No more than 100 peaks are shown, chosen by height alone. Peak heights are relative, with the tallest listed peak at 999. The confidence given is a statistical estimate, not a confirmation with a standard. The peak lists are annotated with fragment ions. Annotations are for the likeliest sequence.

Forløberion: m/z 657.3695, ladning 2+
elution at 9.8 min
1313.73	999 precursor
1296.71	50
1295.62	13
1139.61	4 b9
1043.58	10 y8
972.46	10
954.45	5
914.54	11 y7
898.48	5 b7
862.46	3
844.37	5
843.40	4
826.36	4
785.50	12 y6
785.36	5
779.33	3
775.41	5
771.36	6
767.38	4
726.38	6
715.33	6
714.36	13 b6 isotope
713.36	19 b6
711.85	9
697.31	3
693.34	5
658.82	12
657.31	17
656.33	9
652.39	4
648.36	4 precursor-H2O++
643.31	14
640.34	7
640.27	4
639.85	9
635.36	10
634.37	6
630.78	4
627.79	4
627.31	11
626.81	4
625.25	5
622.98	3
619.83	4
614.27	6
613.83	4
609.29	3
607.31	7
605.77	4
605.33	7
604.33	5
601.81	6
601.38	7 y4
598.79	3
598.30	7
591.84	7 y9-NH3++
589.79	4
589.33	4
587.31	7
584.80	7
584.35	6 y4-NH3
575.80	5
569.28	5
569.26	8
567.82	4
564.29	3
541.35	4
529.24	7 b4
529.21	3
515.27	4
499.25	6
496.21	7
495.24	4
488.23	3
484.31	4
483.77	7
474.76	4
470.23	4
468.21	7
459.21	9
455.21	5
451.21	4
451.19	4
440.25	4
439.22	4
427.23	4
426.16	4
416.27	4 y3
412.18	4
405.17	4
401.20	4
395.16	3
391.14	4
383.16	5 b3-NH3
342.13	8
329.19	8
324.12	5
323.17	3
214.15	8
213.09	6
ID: NREEAIK[+57.0215]QLR - 35% / something unlisted - 65%
Neutral mass: 1312.724 Da

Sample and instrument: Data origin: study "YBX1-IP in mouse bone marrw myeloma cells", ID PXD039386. Biological source: Mus musculus. Recorded for this sample: material: bone marrow myeloma cells; treatment: immunoprecipitation with anti-YBX1 antibody; extract: YBX1 immunoprecipitate, in-gel trypsin digest. Proteins were digested with trypsin. Data were collected with CID fragmentation on Q Exactive HF.